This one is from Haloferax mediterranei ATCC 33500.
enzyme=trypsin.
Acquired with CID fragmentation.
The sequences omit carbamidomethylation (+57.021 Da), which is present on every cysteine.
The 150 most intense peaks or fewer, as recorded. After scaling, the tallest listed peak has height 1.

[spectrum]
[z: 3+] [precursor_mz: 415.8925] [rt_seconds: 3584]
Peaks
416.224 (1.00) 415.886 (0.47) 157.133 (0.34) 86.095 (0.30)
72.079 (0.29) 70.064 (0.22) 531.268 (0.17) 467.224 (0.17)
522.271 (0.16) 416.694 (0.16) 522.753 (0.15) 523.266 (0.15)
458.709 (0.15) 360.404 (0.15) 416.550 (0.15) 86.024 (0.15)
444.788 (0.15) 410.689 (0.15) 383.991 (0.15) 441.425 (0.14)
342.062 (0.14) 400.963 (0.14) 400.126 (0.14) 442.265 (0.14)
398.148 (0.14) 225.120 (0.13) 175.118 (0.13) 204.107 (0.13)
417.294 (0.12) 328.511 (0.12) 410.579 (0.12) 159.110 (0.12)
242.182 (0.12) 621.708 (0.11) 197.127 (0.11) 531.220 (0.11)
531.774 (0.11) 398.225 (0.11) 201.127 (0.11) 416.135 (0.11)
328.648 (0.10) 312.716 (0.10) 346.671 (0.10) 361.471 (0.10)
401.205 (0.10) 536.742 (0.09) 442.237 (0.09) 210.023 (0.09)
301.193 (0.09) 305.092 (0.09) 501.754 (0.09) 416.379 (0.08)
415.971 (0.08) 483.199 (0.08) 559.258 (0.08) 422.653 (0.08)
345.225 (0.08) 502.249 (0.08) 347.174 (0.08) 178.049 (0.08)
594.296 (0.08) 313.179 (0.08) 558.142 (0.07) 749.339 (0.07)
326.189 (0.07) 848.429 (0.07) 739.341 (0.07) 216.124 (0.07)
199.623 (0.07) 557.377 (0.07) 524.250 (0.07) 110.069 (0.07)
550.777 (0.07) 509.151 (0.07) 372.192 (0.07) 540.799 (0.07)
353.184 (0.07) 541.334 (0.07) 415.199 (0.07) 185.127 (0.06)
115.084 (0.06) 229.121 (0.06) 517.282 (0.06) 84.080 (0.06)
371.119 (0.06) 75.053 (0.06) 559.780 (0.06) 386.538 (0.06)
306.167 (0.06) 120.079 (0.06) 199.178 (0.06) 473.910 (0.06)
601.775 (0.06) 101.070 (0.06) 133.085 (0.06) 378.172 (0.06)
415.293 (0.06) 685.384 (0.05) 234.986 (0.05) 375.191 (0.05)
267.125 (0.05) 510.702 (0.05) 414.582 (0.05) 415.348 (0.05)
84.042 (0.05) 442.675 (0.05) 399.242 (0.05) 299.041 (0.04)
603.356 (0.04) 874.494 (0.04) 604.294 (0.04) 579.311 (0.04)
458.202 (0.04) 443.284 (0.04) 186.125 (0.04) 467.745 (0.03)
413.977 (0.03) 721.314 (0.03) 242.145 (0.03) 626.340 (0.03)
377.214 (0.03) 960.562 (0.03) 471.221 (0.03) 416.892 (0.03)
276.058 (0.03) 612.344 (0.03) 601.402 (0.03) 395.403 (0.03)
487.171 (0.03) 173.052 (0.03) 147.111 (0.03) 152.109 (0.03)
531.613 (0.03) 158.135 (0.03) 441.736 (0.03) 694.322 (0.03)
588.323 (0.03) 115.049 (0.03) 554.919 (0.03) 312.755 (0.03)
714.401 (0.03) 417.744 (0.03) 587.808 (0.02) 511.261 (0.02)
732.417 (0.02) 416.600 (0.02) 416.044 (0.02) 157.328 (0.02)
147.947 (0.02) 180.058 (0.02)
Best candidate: unidentified